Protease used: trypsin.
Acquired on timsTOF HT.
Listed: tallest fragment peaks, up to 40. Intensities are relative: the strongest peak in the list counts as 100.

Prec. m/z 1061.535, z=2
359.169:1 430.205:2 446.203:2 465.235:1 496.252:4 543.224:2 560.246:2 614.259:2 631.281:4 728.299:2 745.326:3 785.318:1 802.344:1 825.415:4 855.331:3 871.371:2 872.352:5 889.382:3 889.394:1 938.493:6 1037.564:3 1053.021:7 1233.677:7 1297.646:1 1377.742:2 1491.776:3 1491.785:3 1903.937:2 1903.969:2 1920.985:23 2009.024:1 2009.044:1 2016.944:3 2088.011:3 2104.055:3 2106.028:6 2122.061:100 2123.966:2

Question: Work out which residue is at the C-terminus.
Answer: R, that is, arginine.

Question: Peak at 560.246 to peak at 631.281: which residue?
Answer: The gap amounts to 71.035; the matching residue is alanine (A) at residue mass 71.037.

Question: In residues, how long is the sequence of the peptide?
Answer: Peptide length = 20 residues.

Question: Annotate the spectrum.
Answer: 496.252 y(4), 825.415 y(7), 938.493 y(8), 1037.564 y(9), 1233.677 y(11), 1377.742 y(13), 1491.776 y(14), 1920.985 y(18), 446.203 b(4), 560.246 b(5), 631.281 b(6), 745.326 b(7), 802.344 b(8), 889.382 b(9), 1297.646 b(13), 1903.969 y(18)-NH3, 543.224 b(5)-NH3, 614.259 b(6)-NH3, 728.299 b(7)-NH3, 785.318 b(8)-NH3, 871.371 b(9)-H2O, 872.352 b(9)-NH3, 1053.021 parent-NH3²⁺, 2122.061 parent, 359.169 internal-PFN, 430.205 internal-PFNA, 465.235 internal-TVTY

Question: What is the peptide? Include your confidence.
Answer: NSPFNANGSPVVIETVTYGR 0.99